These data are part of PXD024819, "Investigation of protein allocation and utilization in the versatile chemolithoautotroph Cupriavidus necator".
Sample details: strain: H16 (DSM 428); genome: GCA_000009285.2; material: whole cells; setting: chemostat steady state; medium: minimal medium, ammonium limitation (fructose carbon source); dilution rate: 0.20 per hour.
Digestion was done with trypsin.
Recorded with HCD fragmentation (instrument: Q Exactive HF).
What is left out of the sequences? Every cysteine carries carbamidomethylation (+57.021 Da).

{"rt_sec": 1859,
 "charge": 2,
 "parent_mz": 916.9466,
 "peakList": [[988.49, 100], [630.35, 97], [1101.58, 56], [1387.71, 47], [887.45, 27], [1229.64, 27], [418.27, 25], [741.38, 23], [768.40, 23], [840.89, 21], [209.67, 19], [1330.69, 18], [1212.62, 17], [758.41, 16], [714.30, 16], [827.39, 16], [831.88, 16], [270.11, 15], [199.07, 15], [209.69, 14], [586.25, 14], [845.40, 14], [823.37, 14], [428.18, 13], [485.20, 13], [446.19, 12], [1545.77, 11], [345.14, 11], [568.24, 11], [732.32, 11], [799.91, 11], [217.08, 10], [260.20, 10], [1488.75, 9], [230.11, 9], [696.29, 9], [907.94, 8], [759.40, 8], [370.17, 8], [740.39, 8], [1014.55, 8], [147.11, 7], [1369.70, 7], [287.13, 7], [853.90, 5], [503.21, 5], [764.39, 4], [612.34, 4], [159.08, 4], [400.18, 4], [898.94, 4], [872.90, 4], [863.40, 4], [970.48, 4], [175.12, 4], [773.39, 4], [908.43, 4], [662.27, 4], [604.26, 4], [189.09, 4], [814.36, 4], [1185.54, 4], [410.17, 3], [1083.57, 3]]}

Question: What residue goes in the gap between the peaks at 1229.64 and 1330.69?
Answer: Gap: 101.05 | Match: threonine (T) | Residue mass: 101.05

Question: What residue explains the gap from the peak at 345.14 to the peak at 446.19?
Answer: They sit 101.05 apart, and that matches threonine (T) (residue mass 101.05).

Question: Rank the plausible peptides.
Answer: {"DTAGTGTQITEQPDGTLK": "99%"}

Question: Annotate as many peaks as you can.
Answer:
- y1, 147.11
- int. GT, 159.08
- a2, 189.09
- b2-H2O, 199.07
- b2, 217.08
- int. TQ, 230.11
- y2, 260.20
- b3-H2O, 270.11
- int. GTQ, 287.13
- b4, 345.14
- y4, 418.27
- b5-H2O, 428.18
- b5, 446.19
- b6-H2O, 485.20
- b6, 503.21
- b7-H2O, 586.25
- b7, 604.26
- y6-H2O, 612.34
- y6, 630.35
- b8-H2O, 714.30
- b8, 732.32
- y7-H2O, 740.39
- y7-NH3, 741.38
- y7, 758.41
- y15-H2O^2+, 764.39
- y15^2+, 773.39
- y16-H2O^2+, 799.91
- b9-H2O, 827.39
- b9, 845.40
- y8, 887.45
- prec-H2O^2+, 907.94
- prec-NH3^2+, 908.43
- y9-H2O, 970.48
- y9, 988.49
- y10-H2O, 1083.57
- y10, 1101.58
- b12-H2O, 1185.54
- y11-NH3, 1212.62
- y11, 1229.64
- y12, 1330.69
- y13-H2O, 1369.70
- y13, 1387.71
- y14, 1488.75
- y15, 1545.77

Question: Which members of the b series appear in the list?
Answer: b2, b4, b5, b6, b7, b8 and b9.

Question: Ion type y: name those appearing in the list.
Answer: y1, y2, y4, y6, y7, y8, y9, y10, y11, y12, y13, y14 and y15.